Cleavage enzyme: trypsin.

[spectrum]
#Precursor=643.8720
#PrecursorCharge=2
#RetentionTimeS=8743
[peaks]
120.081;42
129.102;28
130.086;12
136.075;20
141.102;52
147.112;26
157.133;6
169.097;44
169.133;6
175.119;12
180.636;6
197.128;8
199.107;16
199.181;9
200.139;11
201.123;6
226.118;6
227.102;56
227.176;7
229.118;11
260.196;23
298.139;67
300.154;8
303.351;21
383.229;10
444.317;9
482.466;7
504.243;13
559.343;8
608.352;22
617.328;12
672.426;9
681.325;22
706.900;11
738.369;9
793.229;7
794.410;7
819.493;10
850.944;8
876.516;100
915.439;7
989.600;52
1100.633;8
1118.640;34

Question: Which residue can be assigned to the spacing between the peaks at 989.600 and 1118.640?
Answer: Subtraction gives 129.040, which matches the residue mass of glutamate (E) (129.043).

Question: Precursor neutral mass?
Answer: The calculation (m/z − 1.00728) × 2 returns 1285.729 Da.

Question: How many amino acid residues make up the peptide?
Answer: Number of residues: 12.

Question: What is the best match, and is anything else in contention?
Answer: APEIGFIDAILK [99%]

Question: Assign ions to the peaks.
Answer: y1 = 147.11; y2 = 260.20; y4 = 444.32; y5 = 559.34; y6 = 672.43; y7 = 819.49; y8 = 876.52; y9 = 989.60; y10 = 1118.64; y11++ = 608.35; b2 = 169.10; b3 = 298.14; y1-H2O = 129.10; y1-NH3 = 130.09; y10-H2O = 1100.63; a2 = 141.10; int. PE-CO = 199.11; int. IL-CO = 199.18; int. ID-CO = 201.12; int. PE = 227.10; int. IL = 227.18; int. ID = 229.12; int. EIG = 300.15; imm F = 120.08